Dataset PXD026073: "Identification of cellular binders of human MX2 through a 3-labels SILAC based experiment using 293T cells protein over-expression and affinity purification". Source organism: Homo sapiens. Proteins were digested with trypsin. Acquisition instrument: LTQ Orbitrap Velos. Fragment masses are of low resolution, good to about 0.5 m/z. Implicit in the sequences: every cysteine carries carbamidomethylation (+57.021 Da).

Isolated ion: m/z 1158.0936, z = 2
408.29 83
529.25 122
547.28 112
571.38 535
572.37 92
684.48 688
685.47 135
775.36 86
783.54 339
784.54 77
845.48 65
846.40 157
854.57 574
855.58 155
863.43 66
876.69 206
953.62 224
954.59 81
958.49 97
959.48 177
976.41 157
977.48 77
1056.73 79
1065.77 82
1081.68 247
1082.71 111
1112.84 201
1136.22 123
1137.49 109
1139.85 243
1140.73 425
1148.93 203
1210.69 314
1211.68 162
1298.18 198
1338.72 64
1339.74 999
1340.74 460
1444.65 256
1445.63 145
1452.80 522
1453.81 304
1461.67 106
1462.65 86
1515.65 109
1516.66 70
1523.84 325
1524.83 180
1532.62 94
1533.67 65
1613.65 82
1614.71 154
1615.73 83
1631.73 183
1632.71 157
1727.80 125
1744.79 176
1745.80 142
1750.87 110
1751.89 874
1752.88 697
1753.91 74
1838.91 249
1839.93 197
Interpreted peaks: y4 (408.29); y5 (571.38); y6 (684.48); y7 (783.54); y8 (854.57); y9 (953.62); y10 (1081.68); y11 (1210.69); y12 (1339.74); y13 (1452.80); y14 (1523.84); y16 (1751.89); y16++ (876.69); y17 (1838.91); y19++ (1065.77); b8 (863.43); b9 (976.41); b13 (1461.67); b14 (1532.62); b15 (1631.73); b16 (1744.79); y19-H2O++ (1056.73); b5-NH3 (547.28); b7-NH3 (775.36); b8-H2O (845.48); b8-NH3 (846.40); b9-H2O (958.49); b9-NH3 (959.48); b13-NH3 (1444.65); b14-NH3 (1515.65); b15-NH3 (1614.71); b16-NH3 (1727.80); parent-H2O++ (1148.93); y5 isotope (572.37); y6 isotope (685.47); y7 isotope (784.54); y8 isotope (855.58); y9 isotope (954.59); b9 isotope (977.48); y10 isotope (1082.71); y11 isotope (1211.68); y12 isotope (1340.74); b13-NH3 isotope (1445.63); y13 isotope (1453.81); b13 isotope (1462.65); b14-NH3 isotope (1516.66); y14 isotope (1524.83); b14 isotope (1533.67); b15-NH3 isotope (1615.73); b15 isotope (1632.71); b16 isotope (1745.80); y16 isotope (1752.88); y17 isotope (1839.93)
Matches: {"QGQYSPMAIEEQVAVIYAGVR(+6)": 0.99}
PTMs: a heavy SILAC label on R21; Chemical formula: C96[13C]6H161N27O32S; Calculated monoisotopic mass: 2314.1723 Da; Bond coverage: 14 of 20; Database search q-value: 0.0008; From protein: ATP synthase F(1) complex subunit alpha, mitochondrial (ATP5F1A, P25705); Position in protein: 473-493; Taxon: Homo sapiens; Residues whose order the peaks leave open: Q1-G2, Q3-Y4, P6-M7, A18-R21